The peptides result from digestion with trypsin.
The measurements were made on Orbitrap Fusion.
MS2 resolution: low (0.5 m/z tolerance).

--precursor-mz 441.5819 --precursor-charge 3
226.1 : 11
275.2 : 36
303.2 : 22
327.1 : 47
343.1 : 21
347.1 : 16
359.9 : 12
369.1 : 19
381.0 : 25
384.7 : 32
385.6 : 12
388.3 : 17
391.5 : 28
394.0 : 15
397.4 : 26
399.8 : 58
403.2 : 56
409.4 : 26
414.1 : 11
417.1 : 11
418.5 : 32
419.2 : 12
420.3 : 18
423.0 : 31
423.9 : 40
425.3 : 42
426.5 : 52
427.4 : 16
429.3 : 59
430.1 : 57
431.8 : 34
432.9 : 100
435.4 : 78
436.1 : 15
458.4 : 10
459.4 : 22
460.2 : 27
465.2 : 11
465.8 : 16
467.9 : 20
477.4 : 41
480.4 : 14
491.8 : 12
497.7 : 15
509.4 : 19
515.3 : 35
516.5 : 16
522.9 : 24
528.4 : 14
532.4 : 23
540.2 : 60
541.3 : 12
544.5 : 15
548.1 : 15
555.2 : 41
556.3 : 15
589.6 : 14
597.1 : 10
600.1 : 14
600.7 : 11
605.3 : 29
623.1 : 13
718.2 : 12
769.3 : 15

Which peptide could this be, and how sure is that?
DKVVIYGTGDKK, 0.98

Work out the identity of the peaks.
y2 = 275.2, y5 = 548.1, y6 = 605.3, y6^2+ = 303.2, y7^2+ = 384.7, y10^2+ = 540.2, b3 = 343.1, b5 = 555.2, b6^2+ = 359.9, b7^2+ = 388.3, b5 iso1 = 556.3

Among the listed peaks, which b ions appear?
b3, b5, b6 and b7.

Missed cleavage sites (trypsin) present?
2 skipped, after K2 and K11.

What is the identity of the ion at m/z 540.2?
Peak at m/z 540.2, assigned y10^2+: the last 10 residues (VVIYGTGDKK), charge 2+.